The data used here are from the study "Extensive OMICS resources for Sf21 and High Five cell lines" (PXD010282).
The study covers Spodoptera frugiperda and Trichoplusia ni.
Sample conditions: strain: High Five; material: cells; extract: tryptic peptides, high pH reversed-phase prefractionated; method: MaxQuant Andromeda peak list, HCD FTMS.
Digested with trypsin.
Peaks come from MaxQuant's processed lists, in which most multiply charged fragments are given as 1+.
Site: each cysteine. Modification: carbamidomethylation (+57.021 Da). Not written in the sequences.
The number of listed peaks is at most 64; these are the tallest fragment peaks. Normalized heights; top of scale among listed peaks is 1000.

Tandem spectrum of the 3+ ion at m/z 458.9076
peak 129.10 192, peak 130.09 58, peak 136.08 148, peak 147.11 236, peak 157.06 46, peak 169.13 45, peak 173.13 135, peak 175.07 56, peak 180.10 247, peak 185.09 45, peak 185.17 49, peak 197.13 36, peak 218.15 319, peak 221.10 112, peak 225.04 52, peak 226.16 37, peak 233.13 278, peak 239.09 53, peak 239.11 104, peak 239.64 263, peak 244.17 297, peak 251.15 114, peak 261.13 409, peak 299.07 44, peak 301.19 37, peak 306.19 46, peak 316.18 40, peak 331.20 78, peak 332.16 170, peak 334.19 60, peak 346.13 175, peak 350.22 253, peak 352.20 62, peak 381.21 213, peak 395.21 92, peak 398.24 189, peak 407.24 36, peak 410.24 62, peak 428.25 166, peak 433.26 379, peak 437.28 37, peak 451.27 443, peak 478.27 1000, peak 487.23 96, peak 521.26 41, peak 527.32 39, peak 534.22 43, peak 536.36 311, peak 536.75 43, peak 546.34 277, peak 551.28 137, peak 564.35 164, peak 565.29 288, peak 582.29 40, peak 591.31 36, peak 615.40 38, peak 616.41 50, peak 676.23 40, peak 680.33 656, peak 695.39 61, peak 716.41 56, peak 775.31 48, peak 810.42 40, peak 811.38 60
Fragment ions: 147.11 -> y1, 218.15 -> y2, 381.21 -> y3, 478.27 -> y4, 239.64 -> y4 2+, 565.29 -> y5, 680.33 -> y6, 811.38 -> y7, 350.22 -> b3, 451.27 -> b4, 564.35 -> b5, 695.39 -> b6, 810.42 -> b7, 129.10 -> y1-H2O, 130.09 -> y1-NH3, 433.26 -> b4-H2O, 546.34 -> b5-H2O, 185.17 -> a2, 536.36 -> a5, 185.09 -> int(SP), 221.10 -> int(HT-H2O), 233.13 -> int(PY-CO), 239.11 -> int(HT), 251.15 -> int(IH), 261.13 -> int(PY), 332.16 -> int(PYA), 352.20 -> int(IHT), 136.08 -> immonium Y
Top hit: VIHTIMN(+0.98)SPYAK
Probability correct: 0.99
Not ruled out: none
PTMs: deamidation on N7
Chemical formula: C62H99N15O18S
Monoisotopic mass: 1373.7013 Da
Explained intensity: 71%
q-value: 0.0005
Observed mass: 1373.701 Da